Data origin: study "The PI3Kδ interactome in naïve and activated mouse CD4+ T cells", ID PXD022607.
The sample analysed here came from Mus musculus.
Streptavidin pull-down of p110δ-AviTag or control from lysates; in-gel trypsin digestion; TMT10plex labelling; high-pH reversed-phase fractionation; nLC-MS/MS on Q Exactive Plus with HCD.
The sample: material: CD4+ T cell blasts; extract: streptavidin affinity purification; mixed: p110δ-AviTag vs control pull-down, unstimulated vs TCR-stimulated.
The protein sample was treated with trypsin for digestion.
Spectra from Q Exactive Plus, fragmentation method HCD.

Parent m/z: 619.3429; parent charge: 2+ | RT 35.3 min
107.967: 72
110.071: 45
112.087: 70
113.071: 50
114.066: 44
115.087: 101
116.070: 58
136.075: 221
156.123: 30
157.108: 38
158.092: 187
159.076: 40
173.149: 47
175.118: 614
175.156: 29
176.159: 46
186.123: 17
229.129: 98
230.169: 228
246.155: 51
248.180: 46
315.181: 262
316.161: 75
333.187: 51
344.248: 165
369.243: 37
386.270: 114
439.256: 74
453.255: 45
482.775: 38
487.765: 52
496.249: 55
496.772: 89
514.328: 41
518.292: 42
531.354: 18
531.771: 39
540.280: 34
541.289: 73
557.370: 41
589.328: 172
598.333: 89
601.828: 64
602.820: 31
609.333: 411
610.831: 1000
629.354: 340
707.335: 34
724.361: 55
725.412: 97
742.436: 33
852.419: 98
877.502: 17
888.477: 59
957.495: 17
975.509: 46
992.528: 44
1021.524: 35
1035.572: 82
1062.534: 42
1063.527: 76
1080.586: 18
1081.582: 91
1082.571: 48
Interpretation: (+229.16)-RQDLYSAR
Certainty: very strong
Not ruled out: -
Theoretical neutral mass: 1236.6778 Da
Error: -5.3 ppm
Share of listed intensity explained: 66%
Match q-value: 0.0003
Order not fixed by the main ion series: none
Annotated peaks: 610.831 = parent-NH3++, 175.118 = y1, 609.333 = y5, 629.354 = b3, 230.169 = tag ion, 136.075 = imm(Y), 158.092 = y1-NH3, 386.270 = b1, 852.419 = y7, 229.129 = y2-NH3, 725.412 = b4-NH3, 496.772 = b6++, 316.161 = y3-NH3, 112.087 = imm(R-NH3), 888.477 = b5-NH3, 724.361 = y6, 496.249 = y4, 487.765 = b6-H2O++, 246.155 = y2, 333.187 = y3, 975.509 = b6-NH3, 453.255 = b5++, 992.528 = b6, 514.328 = b2, 159.076 = internal SA, 157.108 = y1-H2O, 707.335 = y6-NH3, 742.436 = b4